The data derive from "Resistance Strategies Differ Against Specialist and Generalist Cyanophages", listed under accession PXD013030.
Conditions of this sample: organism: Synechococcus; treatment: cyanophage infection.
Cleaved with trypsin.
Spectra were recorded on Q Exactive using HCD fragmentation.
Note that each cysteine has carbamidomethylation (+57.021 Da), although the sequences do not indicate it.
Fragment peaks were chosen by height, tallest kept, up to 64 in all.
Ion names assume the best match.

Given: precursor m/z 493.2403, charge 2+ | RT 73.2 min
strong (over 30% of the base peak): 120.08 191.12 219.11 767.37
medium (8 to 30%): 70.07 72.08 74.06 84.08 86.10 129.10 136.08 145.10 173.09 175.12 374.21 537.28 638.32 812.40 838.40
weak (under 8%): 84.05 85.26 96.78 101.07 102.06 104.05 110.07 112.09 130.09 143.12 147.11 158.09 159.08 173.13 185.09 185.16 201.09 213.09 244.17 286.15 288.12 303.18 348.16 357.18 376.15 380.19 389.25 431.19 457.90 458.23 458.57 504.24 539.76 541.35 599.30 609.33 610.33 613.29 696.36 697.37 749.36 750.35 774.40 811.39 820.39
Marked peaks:
74.06 → Imm-T
84.05 → Imm-E-H2O
101.07 → Imm-Q
102.06 → Imm-E
112.09 → Imm-R-NH3
120.08 → Imm-F
136.08 → Imm-Y
158.09 → y(1)-NH3
175.12 → y(1)
191.12 → a(2)
201.09 → int AE
219.11 → b(2)
286.15 → y(2)-NH3
303.18 → y(2)
348.16 → b(3)
357.18 → y(3)-NH3
374.21 → y(3)
431.19 → b(4)-H2O
537.28 → y(4)
638.32 → y(5)
749.36 → y(6)-H2O
767.37 → y(6)
820.39 → y(7)-H2O
838.40 → y(7)
Assignment: FAETYAQR
Conf.: 0.99
PTMs: none | Formula: C44H64N12O14 | Precursor mass error: -0.5 ppm | Intensity explained: 63% | Backbone bonds with an ion: 7 of 7 | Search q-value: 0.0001 | Order not shown by the fragments: none
Likely also present: TADSGYLTR/2 at m/z 492.24, with b(2) 173.09, b(3) 288.12, y(3) 389.25, y(5) 609.33, y(6) 696.36, y(7) 811.39